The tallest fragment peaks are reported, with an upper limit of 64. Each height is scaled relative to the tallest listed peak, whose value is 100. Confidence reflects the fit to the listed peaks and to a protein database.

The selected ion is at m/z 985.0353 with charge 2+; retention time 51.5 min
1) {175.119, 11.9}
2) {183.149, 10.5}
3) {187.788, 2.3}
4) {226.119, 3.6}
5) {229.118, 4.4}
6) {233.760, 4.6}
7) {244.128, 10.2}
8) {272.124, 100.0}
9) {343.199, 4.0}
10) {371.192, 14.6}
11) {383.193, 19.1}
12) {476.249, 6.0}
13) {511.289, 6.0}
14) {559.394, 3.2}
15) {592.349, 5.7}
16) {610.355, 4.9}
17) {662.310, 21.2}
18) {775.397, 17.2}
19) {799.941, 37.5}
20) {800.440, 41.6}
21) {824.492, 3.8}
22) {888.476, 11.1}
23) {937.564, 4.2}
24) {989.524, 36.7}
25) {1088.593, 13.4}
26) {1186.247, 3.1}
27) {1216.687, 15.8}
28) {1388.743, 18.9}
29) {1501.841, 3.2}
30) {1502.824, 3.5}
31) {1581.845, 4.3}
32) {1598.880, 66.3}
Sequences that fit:
1. (carb)-DLVPLGDKVTILGETAER (prob. 99%)
Mods: carbamylation on the N-terminus
Elemental formula: C85H145N23O30
Theoretical neutral mass: 1968.0528 Da
Share of listed intensity explained: 90%
Bond coverage: 11 of 17
Protein: Spectrin alpha chain, erythrocytic 1 (SPTA1, P02549)
Species: Homo sapiens
Stretches of unproven order: D1-L2, P4-L5, G6-D7, G13-E14, T15-E17
Identified fragments: 175.119 is y1, 244.128 is a2, 272.124 is b2, 343.199 is a3, 371.192 is b3, 383.193 is PLGD internal, 476.249 is y4, 511.289 is PLGDK internal, 610.355 is PLGDKV internal, 662.310 is y6, 775.397 is y7, 799.941 is y15(2+), 800.440 is y15(2+) isotope, 888.476 is y8, 989.524 is y9, 1088.593 is y10, 1216.687 is y11, 1388.743 is y13, 1581.845 is y15-NH3, 1598.880 is y15

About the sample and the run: This one is from Homo sapiens. Sample details: material: lung tissue; clinical group: adjacent non-tumor lung; method: label-free LC-MS/MS, Q Exactive, basic reversed-phase fractionation; fraction: bRPLC fraction 07. Digestion: trypsin. The peptide ions were fragmented by HCD.